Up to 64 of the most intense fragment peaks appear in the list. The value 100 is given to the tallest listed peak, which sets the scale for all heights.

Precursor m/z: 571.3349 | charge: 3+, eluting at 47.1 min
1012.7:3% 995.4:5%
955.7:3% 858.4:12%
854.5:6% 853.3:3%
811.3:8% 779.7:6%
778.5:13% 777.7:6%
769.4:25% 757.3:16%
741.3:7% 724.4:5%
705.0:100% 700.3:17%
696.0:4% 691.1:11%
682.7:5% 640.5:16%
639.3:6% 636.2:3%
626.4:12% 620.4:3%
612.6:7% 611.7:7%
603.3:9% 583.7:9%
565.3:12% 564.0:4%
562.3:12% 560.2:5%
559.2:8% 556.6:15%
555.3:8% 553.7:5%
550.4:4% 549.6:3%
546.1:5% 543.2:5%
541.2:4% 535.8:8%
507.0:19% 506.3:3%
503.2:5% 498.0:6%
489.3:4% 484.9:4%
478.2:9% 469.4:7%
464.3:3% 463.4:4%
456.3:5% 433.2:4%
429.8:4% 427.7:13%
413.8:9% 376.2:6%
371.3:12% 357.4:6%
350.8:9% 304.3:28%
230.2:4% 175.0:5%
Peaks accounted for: {"175.0": "y1 +R", "304.3": "y2 +E", "433.2": "y3 +E", "603.3": "y5 +GL", "700.3": "y6 +P", "350.8": "y6++", "757.3": "y7 +G", "858.4": "y8 +T", "429.8": "y8++", "371.3": "b4++", "854.5": "b5 +L", "955.7": "b6 +T", "1012.7": "b7 +G", "507.0": "b7++", "583.7": "b9++ +PG", "640.5": "b10++ +L", "705.0": "b11++ +E", "769.4": "b12++ +E", "724.4": "b4-NH3", "478.2": "b6++ or y9-NH3++", "565.3": "p-H2O+++"}
Top hit: [TMT6plex]-RELLLTGPGLEER
Est. probability: 99%
Also possible: n/a
PTMs: a TMT 6/10/11-plex tag on the N-terminus; Elemental formula: C72[13C]4H131N20[15N]O23; Monoisotopic mass: 1710.9831 Da; Backbone bonds with an ion: 9 of 12; Measured neutral mass: 1710.983 Da; Order not shown by the fragments: R1-L4

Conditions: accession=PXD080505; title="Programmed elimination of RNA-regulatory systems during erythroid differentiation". Organisms in this study: Homo sapiens and Mus musculus. The sample: material: sorted blood reticulocytes; method: TMT multiplexed, SPS-MS3 with FAIMS; fraction: BPRP fraction 06. The protein sample was treated with trypsin for digestion. Ions fragmented via CID. MS2 resolution: low (0.5 m/z tolerance).